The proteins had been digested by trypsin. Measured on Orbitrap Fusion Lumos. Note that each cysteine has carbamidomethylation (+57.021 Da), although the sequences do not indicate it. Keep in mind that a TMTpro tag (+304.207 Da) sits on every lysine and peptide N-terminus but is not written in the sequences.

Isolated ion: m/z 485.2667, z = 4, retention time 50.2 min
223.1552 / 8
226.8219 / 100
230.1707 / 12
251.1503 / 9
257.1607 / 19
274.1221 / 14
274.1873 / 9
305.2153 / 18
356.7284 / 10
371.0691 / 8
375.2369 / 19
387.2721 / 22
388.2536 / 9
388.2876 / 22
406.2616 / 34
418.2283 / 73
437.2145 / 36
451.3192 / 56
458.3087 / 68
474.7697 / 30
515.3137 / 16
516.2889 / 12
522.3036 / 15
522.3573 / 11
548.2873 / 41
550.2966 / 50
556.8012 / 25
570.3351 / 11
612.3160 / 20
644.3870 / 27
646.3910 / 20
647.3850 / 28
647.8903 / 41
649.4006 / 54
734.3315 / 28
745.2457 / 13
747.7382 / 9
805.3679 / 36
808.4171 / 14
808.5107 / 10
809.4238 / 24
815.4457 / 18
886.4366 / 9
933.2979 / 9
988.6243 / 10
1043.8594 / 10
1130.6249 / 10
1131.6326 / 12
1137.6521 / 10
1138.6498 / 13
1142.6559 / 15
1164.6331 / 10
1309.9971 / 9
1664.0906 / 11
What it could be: {"QHQHLM(+15.99)QAWAIVR": "99%"}
Modified residues: oxidation on M6
Calculated monoisotopic mass: 1937.0379 Da
Bond coverage: 9 of 12
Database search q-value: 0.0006
Neutral mass: 1937.038 Da
Order not fixed by the main ion series: Q1-H2, Q3-H4, V12-R13
Annotated peaks:
b4++	418.23
y4	458.31
b6++	548.29
b5++	474.77
y5	644.39
y3	387.27
b7++	612.32
y2-NH3	257.16
intact tag	305.22
b2	570.34
y2	274.19